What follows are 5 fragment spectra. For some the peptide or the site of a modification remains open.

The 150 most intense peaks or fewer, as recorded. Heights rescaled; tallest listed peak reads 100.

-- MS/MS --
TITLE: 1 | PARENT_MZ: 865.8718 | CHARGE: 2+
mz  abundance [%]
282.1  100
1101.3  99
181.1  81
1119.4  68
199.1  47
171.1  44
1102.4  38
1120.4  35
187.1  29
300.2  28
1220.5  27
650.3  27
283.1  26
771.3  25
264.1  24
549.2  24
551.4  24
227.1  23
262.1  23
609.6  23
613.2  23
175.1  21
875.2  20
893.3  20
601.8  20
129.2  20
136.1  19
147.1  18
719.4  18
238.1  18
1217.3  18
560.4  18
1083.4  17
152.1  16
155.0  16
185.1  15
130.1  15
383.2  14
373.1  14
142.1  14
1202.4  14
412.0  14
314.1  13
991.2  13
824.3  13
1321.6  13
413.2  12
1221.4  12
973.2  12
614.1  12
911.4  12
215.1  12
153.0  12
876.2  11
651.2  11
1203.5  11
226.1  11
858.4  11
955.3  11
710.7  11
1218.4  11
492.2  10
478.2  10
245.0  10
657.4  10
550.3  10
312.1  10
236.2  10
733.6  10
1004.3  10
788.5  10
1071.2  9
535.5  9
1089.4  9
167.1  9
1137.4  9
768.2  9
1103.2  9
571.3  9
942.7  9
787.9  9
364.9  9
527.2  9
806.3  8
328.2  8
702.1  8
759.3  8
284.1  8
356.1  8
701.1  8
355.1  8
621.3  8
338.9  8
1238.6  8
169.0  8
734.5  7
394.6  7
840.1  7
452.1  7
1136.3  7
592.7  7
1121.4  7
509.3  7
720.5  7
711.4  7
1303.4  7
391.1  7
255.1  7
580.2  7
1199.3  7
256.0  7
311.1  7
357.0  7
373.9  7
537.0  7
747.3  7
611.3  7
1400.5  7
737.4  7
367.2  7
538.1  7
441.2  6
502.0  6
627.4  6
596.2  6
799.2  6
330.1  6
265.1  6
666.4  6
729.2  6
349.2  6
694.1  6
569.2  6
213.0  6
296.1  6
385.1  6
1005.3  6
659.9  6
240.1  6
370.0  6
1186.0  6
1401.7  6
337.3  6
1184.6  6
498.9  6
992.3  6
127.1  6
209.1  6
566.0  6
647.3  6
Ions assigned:
mz,ion
147.1,y1 +K
262.1,y2 +D
391.1,y3 +E
492.2,y4 +T
549.2,y5 +G
650.3,y6 +T
737.4,y7 +S
824.3,y8 +S
991.2,y9 +S(ph)
1120.4,y10 +E
1217.3,y11 +P
215.1,b2 +LT
312.1,b3 +P
611.3,b6 +TTP
129.2,y1-H2O
245.0,y2-NH3
373.1,y3-H2O
806.3,y8-H2O
893.3,y9-H3PO4
1119.4,y11-H3PO4
1220.5,y12-H3PO4
1321.6,y13-H3PO4
187.1,a2
550.3,y5 13C
651.2,y6 13C
992.3,y9 13C
1121.4,y10 13C
1218.4,y11 13C
Best candidate: LTPTTPES(ph)SSTGTEDK
How sure: 45%
Close rivals: LTPTTPESSS(ph)TGTEDK (confidence 35%); LTPTTPESS(ph)STGTEDK (confidence 10%)

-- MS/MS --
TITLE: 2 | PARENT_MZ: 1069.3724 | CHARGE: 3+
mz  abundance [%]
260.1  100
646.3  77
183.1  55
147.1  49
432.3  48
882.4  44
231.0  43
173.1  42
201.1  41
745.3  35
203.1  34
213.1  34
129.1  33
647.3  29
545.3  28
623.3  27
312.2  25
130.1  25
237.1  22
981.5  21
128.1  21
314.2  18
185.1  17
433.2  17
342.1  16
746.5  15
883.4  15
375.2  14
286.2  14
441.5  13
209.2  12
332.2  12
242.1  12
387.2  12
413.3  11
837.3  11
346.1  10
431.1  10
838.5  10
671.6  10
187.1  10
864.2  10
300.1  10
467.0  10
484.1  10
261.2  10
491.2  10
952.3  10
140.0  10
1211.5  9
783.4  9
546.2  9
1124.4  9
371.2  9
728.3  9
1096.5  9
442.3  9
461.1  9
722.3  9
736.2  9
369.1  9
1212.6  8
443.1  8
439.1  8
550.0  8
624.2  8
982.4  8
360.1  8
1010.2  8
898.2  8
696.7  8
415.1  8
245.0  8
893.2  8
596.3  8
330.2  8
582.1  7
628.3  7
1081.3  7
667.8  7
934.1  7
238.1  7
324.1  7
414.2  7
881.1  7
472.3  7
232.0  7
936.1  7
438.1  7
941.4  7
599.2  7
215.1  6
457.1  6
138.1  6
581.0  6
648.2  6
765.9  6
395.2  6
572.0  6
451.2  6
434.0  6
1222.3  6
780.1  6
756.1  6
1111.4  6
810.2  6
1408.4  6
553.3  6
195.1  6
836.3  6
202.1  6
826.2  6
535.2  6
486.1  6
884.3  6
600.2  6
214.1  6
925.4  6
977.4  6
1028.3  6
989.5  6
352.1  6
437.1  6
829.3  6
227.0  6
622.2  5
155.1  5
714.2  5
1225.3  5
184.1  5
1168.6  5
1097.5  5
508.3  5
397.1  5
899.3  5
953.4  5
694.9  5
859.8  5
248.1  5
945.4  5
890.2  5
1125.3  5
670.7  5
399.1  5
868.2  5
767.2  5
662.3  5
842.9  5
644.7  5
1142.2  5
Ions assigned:
mz,ion
147.1,y1 +K
260.1,y2 +I
375.2,y3 +D
432.3,y4 +G
545.3,y5 +I
646.3,y6 +T
745.3,y7 +V
882.4,y8 +H
981.5,y9 +V
1096.5,y10 +D
1211.5,y11 +D
728.3,y13²⁺ +DE
201.1,b2 +VT
330.2,b3 +E
431.1,b4 +T
129.1,y1-H2O
242.1,y2-H2O
415.1,y4-NH3
628.3,y6-H2O
183.1,b2-H2O
312.2,b3-H2O
173.1,a2
433.2,y4 13C
546.2,y5 13C
746.5,y7 13C
883.4,y8 13C
982.4,y9 13C
1097.5,y10 13C
1212.6,y11 13C
Best candidate: VTETEDDS(ph)DS(ph)DS(ph)DDDEDDVHVTIGDIK
How sure: 65%
Close rivals: VTET(ph)EDDS(ph)DS(ph)DSDDDEDDVHVTIGDIK (confidence 20%); VTET(ph)EDDSDS(ph)DS(ph)DDDEDDVHVTIGDIK (confidence 5%); VTET(ph)EDDS(ph)DSDS(ph)DDDEDDVHVTIGDIK (confidence 5%)

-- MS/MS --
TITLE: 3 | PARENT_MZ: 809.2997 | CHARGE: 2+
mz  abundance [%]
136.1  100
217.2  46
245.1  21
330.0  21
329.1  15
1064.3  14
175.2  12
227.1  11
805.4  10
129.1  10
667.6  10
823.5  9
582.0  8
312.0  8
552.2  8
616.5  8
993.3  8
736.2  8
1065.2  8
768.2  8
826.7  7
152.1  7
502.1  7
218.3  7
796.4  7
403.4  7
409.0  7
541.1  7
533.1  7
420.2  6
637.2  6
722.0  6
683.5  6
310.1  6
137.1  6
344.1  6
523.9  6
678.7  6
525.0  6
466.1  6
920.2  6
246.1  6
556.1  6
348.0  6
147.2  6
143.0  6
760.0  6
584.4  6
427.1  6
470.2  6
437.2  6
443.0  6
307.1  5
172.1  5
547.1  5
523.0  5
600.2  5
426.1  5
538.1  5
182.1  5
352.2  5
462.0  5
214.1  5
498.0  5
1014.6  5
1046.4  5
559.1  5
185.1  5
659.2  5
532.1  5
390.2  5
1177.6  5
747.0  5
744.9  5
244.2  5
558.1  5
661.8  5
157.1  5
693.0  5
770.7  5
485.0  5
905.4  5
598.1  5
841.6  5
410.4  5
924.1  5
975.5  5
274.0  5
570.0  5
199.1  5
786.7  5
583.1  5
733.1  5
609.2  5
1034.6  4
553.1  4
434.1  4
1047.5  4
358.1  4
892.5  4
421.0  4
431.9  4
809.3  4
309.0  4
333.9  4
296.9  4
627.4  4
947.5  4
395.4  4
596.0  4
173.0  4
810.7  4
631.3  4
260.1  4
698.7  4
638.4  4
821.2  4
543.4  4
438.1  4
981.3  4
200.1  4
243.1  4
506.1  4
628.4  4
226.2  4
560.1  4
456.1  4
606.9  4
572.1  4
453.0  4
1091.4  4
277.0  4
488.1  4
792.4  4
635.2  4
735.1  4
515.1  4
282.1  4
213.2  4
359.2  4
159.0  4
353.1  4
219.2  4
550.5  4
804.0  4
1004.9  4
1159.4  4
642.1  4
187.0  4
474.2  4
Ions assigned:
mz,ion
175.2,y1 +R
437.2,y3 +FD
552.2,y4 +D
667.6,y5 +D
245.1,b2 +ML
823.5,y7-H3PO4
1091.4,y9-H3PO4
582.0,y10-H3PO4²⁺
227.1,b2-H2O
217.2,a2
330.0,a3
Best candidate: MLLAS(ph)TSS(ph)DDFDR
How sure: 50%
Close rivals: MLLAS(ph)TS(ph)SDDFDR (confidence 20%); MLLAS(ph)T(ph)SSDDFDR (confidence 15%); MLLAST(ph)SS(ph)DDFDR (confidence 5%)

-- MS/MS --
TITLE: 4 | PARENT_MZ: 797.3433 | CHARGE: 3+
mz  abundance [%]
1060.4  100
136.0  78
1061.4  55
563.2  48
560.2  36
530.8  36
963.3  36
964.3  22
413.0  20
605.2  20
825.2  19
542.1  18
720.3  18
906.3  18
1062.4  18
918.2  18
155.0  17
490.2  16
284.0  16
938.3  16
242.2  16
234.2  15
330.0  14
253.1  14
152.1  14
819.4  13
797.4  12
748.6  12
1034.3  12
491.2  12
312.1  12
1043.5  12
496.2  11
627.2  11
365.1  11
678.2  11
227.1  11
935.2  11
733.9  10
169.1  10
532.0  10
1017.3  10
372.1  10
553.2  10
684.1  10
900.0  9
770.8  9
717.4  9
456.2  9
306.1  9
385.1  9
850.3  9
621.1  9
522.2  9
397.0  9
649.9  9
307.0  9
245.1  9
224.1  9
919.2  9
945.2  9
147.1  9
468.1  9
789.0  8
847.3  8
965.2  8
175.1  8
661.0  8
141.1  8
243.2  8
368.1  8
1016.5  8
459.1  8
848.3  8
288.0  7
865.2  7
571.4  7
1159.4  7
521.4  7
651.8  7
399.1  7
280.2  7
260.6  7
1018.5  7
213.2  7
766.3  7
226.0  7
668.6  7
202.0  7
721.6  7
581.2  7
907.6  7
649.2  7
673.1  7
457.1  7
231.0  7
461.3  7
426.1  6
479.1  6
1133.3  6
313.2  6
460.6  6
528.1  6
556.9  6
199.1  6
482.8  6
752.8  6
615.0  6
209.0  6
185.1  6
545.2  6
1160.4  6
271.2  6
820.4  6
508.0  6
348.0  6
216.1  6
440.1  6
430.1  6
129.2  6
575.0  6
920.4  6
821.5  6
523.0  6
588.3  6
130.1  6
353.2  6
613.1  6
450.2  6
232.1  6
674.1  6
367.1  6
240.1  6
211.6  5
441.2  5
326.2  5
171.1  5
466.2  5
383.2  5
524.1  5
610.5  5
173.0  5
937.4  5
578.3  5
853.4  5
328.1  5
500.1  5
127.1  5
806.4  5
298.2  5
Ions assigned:
mz,ion
175.1,y1 +R
490.2,y4 +EVS
605.2,y5 +D
720.3,y6 +D
819.4,y7 +V
906.3,y8 +S
963.3,y9 +G
1060.4,y10 +P
530.8,y10²⁺
368.1,b3 +S(ph)IS
850.3,b8-H3PO4
1034.3,b10-H3PO4
253.1,a2
820.4,y7 13C
964.3,y9 13C
1061.4,y10 13C
Best candidate: S(ph)ISS(ph)SNPDLAVVPGSVDDEVSR
How sure: 25%
Close rivals: S(ph)ISSS(ph)NPDLAVVPGSVDDEVSR (confidence 20%); SISS(ph)S(ph)NPDLAVVPGSVDDEVSR (confidence 20%); S(ph)IS(ph)SSNPDLAVVPGSVDDEVSR (confidence 10%)

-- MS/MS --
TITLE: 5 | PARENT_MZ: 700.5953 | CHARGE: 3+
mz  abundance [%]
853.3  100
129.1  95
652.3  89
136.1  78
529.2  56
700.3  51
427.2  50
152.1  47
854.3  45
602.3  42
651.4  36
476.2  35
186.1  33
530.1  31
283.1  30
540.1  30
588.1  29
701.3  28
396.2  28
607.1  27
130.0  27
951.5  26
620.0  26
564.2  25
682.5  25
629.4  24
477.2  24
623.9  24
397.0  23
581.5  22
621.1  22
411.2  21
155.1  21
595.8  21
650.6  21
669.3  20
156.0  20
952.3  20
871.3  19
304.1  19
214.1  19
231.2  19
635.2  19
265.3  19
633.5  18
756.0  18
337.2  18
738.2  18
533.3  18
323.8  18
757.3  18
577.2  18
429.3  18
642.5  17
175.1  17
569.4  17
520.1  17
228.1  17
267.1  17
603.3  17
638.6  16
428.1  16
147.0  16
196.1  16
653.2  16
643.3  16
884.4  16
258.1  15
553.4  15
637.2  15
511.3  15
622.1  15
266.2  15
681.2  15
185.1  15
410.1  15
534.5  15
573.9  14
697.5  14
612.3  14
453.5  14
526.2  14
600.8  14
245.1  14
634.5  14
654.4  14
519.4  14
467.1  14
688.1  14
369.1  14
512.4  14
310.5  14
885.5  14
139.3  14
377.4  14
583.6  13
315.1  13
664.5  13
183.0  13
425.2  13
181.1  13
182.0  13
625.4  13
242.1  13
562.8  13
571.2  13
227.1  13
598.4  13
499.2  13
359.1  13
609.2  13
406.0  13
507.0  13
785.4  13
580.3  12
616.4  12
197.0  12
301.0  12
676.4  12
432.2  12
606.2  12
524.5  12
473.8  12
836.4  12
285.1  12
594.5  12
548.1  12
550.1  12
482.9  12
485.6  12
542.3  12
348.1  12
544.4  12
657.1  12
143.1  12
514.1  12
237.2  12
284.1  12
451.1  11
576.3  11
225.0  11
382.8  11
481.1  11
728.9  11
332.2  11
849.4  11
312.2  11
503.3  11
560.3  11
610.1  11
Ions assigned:
mz,ion
175.1,y1 +R
304.1,y2 +E
432.2,y3 +Q
529.2,y4 +P
951.5,y8
476.2,y8²⁺
607.1,b5
623.9,b11²⁺
669.3,y6-H3PO4
853.3,y8-H3PO4
214.1,b3-H3PO4
511.3,b9²⁺ or y4-H2O
952.3,y8 13C
Best candidate: SGS(ph)S(ph)QELDGKPSAS(ph)PQER
How sure: 50%
Close rivals: S(ph)GSS(ph)QELDGKPSAS(ph)PQER (confidence 35%); S(ph)GS(ph)SQELDGKPSAS(ph)PQER (confidence 10%)

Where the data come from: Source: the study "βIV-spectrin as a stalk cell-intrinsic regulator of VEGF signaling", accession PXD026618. The sample comes from Mus musculus. Instrument = Orbitrap Fusion Lumos. Expect fragment mass errors of up to 0.5 m/z.